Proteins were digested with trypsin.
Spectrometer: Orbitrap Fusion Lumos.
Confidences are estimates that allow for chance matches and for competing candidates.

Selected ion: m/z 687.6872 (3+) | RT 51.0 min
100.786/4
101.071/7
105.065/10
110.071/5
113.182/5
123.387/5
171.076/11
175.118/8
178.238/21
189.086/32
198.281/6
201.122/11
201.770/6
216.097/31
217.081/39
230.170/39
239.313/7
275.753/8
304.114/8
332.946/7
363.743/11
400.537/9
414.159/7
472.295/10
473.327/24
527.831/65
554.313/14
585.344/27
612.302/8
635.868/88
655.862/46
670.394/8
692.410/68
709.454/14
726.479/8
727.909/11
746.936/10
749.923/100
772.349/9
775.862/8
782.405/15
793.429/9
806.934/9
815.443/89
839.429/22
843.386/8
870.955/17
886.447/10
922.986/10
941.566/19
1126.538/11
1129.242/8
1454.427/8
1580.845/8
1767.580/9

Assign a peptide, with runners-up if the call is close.
SESQMDITDINTPRPK[+229.1629]
Confidence: almost certain

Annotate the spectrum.
473.327	y2 +PK[+229.1629]
726.479	y4 +PR
363.743	y4^2
941.566	y6 +NT
527.831	y7^2 +I
585.344	y8^2 +D
635.868	y9^2 +T
692.410	y10^2 +I
749.923	y11^2 +D
815.443	y12^2 +M
922.986	y14^2 +SQ
217.081	b2 +SE
304.114	b3 +S
843.386	b15^2
709.454	y4-NH3
806.934	y12-NH3^2
870.955	y13-NH3^2
414.159	b4-H2O
189.086	a2
216.097	internal SQ
101.071	immonium Q
230.170	cleaved tag

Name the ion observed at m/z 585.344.
The peak at m/z 585.344 is y8^2: the last 8 residues (DINTPRPK), charge 2+.

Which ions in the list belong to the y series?
y2, y4, y6, y7, y8, y9, y10, y11, y12 and y14.

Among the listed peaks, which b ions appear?
b2, b3 and b15.

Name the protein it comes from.
Neprilysin (MME, A0ABI7WS94), residues 4 to 19.